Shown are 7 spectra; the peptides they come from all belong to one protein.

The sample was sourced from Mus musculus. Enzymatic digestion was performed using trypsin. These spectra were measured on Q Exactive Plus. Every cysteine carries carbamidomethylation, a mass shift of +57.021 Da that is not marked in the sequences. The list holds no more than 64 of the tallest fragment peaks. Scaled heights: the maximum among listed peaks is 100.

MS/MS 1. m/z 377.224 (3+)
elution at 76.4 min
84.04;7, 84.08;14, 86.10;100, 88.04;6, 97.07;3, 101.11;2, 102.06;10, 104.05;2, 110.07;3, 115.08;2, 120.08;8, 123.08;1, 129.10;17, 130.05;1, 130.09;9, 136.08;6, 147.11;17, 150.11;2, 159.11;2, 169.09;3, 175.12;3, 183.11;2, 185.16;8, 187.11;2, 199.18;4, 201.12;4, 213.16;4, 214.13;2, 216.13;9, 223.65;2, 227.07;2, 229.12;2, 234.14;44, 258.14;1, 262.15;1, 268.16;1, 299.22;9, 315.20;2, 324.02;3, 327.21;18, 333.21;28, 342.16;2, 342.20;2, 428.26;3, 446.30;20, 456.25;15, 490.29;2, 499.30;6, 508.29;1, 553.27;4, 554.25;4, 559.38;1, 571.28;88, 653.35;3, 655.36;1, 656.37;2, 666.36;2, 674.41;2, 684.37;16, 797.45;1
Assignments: {"86.10": "L/I immonium", "571.28": "b5", "234.14": "y2", "333.21": "y3", "446.30": "y4", "327.21": "b3", "147.11": "y1", "129.10": "y1-H2O", "684.37": "b6", "456.25": "b4", "84.08": "K-NH3 immonium", "102.06": "E immonium", "130.09": "y1-NH3", "299.22": "a3", "216.13": "y2-H2O", "185.16": "IV-CO internal", "84.04": "E-H2O immonium", "88.04": "D immonium", "553.27": "b5-H2O", "213.16": "IV internal", "201.12": "DI-CO internal", "554.25": "b5-NH3", "428.26": "a4", "666.36": "b6-H2O", "656.37": "a6", "315.20": "y3-H2O", "159.11": "VS-CO internal", "214.13": "b2", "187.11": "VS internal", "101.11": "K immonium", "229.12": "DI internal", "674.41": "y6", "223.65": "y4^2", "342.20": "DII internal", "797.45": "b7", "559.38": "y5"}
Peptide call: RGIEDIIVSK (99%)

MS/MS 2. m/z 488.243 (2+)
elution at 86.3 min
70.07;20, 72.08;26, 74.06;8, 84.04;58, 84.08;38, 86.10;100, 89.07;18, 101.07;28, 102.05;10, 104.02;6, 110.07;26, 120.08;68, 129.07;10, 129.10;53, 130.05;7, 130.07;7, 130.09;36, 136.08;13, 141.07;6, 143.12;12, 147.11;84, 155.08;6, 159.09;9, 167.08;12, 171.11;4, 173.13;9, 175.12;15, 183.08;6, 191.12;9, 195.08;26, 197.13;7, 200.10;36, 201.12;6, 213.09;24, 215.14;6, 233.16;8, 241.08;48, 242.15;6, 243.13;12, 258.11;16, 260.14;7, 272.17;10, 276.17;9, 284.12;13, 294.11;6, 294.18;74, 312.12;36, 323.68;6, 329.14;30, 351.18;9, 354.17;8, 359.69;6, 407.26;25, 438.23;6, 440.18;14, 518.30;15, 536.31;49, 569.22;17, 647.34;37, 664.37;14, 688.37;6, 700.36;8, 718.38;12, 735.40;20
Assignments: {"86.10": "L/I immonium", "147.11": "y1", "294.18": "y2", "120.08": "F immonium", "84.04": "a1", "129.10": "y1-H2O", "536.31": "y4", "241.08": "b2", "84.08": "K-NH3 immonium", "647.34": "y5-NH3", "312.12": "b3", "130.09": "y1-NH3", "200.10": "AQ internal", "329.14": "EAQ internal", "101.07": "Q immonium", "407.26": "y3", "213.09": "a2", "735.40": "y6", "569.22": "b5", "258.11": "QE internal", "518.30": "y4-H2O", "664.37": "y5", "440.18": "b4", "284.12": "a3", "243.13": "EL internal", "718.38": "y6-NH3", "102.05": "E immonium", "276.17": "y2-H2O", "260.14": "y4-NH3^2", "359.69": "y6-NH3^2", "215.14": "EL-CO internal", "294.11": "b3-H2O", "323.68": "y5-H2O^2"}
Peptide call: [Gln->pyro-Glu]-QEAQELFK (99%)

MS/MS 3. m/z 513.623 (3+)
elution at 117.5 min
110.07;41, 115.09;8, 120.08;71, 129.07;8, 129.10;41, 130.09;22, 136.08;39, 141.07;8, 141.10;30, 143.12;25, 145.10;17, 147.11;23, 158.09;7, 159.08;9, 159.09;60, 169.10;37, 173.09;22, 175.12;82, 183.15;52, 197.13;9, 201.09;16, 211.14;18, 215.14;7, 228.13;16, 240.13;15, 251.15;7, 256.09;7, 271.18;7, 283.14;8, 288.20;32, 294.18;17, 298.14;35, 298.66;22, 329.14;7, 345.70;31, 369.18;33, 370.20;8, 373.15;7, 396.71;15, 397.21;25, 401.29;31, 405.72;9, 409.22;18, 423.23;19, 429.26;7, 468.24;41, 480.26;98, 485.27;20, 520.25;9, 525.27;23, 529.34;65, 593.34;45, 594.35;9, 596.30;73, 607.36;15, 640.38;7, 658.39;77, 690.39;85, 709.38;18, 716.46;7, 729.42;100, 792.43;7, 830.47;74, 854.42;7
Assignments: {"729.42": "y6", "175.12": "y1", "658.39": "y5", "830.47": "y7", "596.30": "b6", "529.34": "y4", "468.24": "b5", "169.10": "b2", "298.14": "PAE internal", "369.18": "b4", "288.20": "y2", "401.29": "y3", "141.10": "a2", "397.21": "PAEV internal", "525.27": "PAEVQ internal", "173.09": "TA internal", "709.38": "b7", "145.10": "TA-CO internal", "201.09": "AE internal", "228.13": "VQ internal", "240.13": "b3", "197.13": "IT-H2O internal", "329.14": "AEQ internal", "215.14": "IT internal", "792.43": "b8-H2O", "158.09": "y1-NH3", "271.18": "y2-NH3"}
Peptide call: APAEVQITAEQLLR (99%)
Likely co-fragmented peptide: ADWMDSAAPLAAYR/3 at m/z 513.24, with b3 373.15, y3 409.22, y4 480.26, y5 593.34, y6 690.39

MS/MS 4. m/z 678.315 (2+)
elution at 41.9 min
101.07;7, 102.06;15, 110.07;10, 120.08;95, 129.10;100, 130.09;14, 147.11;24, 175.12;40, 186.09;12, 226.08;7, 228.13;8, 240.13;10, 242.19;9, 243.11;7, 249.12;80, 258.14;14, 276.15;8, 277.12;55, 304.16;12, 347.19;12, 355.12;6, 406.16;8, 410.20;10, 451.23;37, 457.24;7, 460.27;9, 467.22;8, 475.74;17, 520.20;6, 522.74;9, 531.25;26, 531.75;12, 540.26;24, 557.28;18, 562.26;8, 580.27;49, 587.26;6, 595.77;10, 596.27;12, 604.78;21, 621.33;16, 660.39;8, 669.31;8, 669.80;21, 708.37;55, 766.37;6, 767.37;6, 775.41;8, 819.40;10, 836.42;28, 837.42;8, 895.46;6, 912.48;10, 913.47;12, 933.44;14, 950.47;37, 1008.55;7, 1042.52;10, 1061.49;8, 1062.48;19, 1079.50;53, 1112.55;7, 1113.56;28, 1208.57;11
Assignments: {"120.08": "F immonium", "249.12": "a2", "708.37": "y5", "277.12": "b2", "1079.50": "y8", "580.27": "y4", "175.12": "y1", "451.23": "y3", "950.47": "y7", "836.42": "y6", "531.25": "y8-H2O^2", "540.26": "y8^2", "604.78": "y9^2", "669.80": "prec-NH3^2", "1062.48": "y8-NH3", "475.74": "y7^2", "102.06": "E immonium", "258.14": "KE internal", "933.44": "y7-NH3", "531.75": "y8-NH3^2", "304.16": "y2", "596.27": "y9-NH3^2", "240.13": "KE-H2O internal", "410.20": "y6-NH3^2", "819.40": "y6-NH3", "595.77": "y9-H2O^2", "562.26": "y4-H2O", "669.31": "prec-H2O^2", "467.22": "y7-NH3^2", "406.16": "b3", "1061.49": "y8-H2O", "101.07": "Q immonium", "243.11": "NQ internal", "520.20": "b4"}
Peptide call: FEENQKEFER (99%)
Likely co-fragmented peptide: LKAEHDSILAEK/2 at m/z 677.37, with y1 147.11, b2 242.19, y2 276.15, y3 347.19, y4 460.27, y6 660.39, y7 775.41, y8 912.48, y10 1112.55

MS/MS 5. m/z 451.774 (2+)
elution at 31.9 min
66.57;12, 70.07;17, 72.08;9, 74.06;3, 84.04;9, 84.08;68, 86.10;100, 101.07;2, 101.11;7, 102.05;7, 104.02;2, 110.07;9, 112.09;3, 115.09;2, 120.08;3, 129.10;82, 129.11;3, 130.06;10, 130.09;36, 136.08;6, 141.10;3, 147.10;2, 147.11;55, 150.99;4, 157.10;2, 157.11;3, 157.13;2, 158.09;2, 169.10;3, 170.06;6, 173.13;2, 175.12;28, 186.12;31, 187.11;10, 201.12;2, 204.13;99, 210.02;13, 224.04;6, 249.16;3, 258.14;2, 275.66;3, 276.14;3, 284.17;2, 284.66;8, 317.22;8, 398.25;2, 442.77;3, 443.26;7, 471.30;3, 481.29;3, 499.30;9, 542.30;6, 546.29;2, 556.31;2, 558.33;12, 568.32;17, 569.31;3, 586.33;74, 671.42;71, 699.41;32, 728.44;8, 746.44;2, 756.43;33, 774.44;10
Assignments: {"86.10": "L/I immonium", "204.13": "y2", "129.10": "y1-H2O", "586.33": "b6", "671.42": "a7", "84.08": "K-NH3 immonium", "147.11": "y1", "130.09": "y1-NH3", "756.43": "b8", "699.41": "b7", "186.12": "y2-H2O", "568.32": "b6-H2O", "558.33": "a6", "187.11": "y2-NH3", "499.30": "b5", "728.44": "a8", "284.66": "b6-H2O^2", "317.22": "y3", "101.11": "K immonium", "443.26": "prec-NH3^2", "569.31": "b6-NH3", "112.09": "R-NH3 immonium", "129.11": "a1", "442.77": "prec-H2O^2", "481.29": "b5-H2O", "74.06": "T immonium", "258.14": "SIG internal", "746.44": "y8", "173.13": "SI-CO internal", "398.25": "b4", "201.12": "SI internal"}
Peptide call: RALGTSIGK (99%)

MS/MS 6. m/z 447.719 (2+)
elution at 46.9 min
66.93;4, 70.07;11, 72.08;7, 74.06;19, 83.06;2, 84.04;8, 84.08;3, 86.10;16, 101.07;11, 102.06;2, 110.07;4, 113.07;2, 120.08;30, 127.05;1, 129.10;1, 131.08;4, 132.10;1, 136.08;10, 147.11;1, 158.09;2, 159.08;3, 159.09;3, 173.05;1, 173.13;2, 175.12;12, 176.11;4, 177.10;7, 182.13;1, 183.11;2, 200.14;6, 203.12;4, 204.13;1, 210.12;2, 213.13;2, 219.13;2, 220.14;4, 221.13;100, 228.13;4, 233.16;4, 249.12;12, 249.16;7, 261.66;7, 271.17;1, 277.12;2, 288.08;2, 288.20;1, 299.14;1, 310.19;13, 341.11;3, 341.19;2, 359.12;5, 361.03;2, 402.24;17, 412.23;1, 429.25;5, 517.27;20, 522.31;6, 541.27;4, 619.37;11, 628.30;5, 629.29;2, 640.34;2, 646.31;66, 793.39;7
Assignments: {"221.13": "a2", "646.31": "y5", "120.08": "F immonium", "517.27": "y4", "74.06": "a1", "402.24": "y3", "86.10": "L/I immonium", "175.12": "y1", "249.12": "b2", "84.04": "E-H2O immonium", "793.39": "y6", "200.14": "NI-CO internal", "628.30": "y5-H2O", "359.12": "EDN internal", "228.13": "NI internal", "341.11": "EDN-H2O internal", "277.12": "FE internal", "158.09": "y1-NH3", "102.06": "E immonium", "271.17": "y2-NH3", "288.20": "y2"}
Peptide call: TFEDNIR (99%)

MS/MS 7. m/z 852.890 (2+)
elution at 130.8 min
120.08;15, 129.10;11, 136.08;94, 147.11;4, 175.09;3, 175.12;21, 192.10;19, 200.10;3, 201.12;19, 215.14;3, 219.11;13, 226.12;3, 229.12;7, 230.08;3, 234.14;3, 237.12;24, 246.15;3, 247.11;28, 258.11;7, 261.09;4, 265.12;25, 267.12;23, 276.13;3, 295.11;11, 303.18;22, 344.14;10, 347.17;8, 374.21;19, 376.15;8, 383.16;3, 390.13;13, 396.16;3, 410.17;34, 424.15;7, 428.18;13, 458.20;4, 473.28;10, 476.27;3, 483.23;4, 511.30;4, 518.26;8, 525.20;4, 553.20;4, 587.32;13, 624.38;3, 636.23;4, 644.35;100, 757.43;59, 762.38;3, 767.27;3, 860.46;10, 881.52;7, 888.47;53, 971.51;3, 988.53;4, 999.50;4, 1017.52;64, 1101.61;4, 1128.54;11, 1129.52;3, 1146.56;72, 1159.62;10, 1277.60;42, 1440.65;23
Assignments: {"644.35": "y7", "136.08": "Y immonium", "1146.56": "y11", "1017.52": "y10", "757.43": "y8", "888.47": "y9", "1277.60": "y12", "410.17": "b3-H2O", "247.11": "b2-H2O", "265.12": "b2", "237.12": "a2", "1440.65": "y13", "267.12": "YM-CO internal", "303.18": "y3", "175.12": "y1", "374.21": "y4", "390.13": "MEE internal", "587.32": "y6", "428.18": "b3", "1128.54": "y11-H2O", "295.11": "YM internal", "473.28": "y5", "424.15": "YME internal", "525.20": "TYME internal", "999.50": "y10-H2O", "261.09": "ME internal", "553.20": "YMEE internal", "200.10": "AGA internal", "396.16": "TYM internal", "1129.52": "y11-NH3", "246.15": "y2"}
Peptide call: YTYMEEMLGNVAGAR (99%)

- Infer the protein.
  Crooked neck-like protein 1 (Crnkl1, P63154).

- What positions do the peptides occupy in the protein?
  APAEVQITAEQLLR (22-35), TFEDNIR (69-75), YTYMEEMLGNVAGAR (155-169), FEENQKEFER (261-270), QEAQELFK (285-292), RGIEDIIVSK (305-314), RALGTSIGK (433-441).

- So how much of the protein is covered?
  Coverage = 73/690 residues = 11%.